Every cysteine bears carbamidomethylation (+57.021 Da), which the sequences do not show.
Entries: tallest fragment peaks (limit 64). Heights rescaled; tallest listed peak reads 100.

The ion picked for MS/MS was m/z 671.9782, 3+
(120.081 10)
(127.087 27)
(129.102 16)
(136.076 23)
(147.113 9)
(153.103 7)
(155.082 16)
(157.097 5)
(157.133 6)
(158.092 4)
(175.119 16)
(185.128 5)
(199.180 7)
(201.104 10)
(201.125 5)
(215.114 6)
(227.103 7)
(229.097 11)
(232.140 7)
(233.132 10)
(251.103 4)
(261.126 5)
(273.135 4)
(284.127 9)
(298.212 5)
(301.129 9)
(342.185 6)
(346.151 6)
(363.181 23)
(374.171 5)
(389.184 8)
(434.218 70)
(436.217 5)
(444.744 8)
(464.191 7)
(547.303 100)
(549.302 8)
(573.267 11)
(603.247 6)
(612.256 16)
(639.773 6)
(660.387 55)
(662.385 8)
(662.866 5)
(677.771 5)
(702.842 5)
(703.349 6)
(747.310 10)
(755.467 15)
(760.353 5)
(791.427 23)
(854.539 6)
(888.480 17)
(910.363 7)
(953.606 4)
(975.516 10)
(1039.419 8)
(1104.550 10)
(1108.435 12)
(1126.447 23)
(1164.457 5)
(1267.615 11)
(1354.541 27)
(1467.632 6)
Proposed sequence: GPQ[Deamidated]YYHYESPMILAMGR 98%
Modifications: deamidation on Q3; Molecular formula: C91H132N22O26S2; Share of listed intensity explained: 76%; Bond coverage: 14 of 16; Observed mass: 2012.913 Da; Order taken from the database: G1-P2
Marked peaks: 127.087 -> a2, 136.076 -> Y immonium, 155.082 -> b2, 157.133 -> LA-28 internal, 158.092 -> y1-17, 175.119 -> y1, 185.128 -> LA internal, 215.114 -> y2-17, 227.103 -> PQ[Deamidated] internal, 232.140 -> y2, 273.135 -> YH-28 internal, 284.127 -> b3, 298.212 -> ILA internal, 301.129 -> YH internal, 342.185 -> PMI internal, 346.151 -> y3-17, 363.181 -> y3, 434.218 -> y4, 444.744 -> y8^2, 464.191 -> YYH internal, 547.303 -> y5, 603.247 -> b10-18^2, 612.256 -> b10^2, 660.387 -> y6, 677.771 -> b11^2, 702.842 -> y12^2, 703.349 -> y12^2+i, 747.310 -> b6, 791.427 -> y7, 888.480 -> y8, 975.516 -> y9, 1039.419 -> b8, 1104.550 -> y10, 1108.435 -> b9-18, 1126.447 -> b9, 1267.615 -> y11, 1354.541 -> b11, 1467.632 -> b12

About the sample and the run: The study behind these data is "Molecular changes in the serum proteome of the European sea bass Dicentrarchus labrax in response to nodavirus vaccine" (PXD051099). The sample was sourced from Dicentrarchus labrax. Serum proteins run briefly into SDS-PAGE, excised as a single band, trypsin digested; peptides separated by reverse-phase nanoLC (Vanquish Neo) and analysed label-free on an Orbitrap Exploris 480. Conditions of this sample: material: blood serum. Proteins were cut into peptides with trypsin. Source instrument: Orbitrap Exploris 480.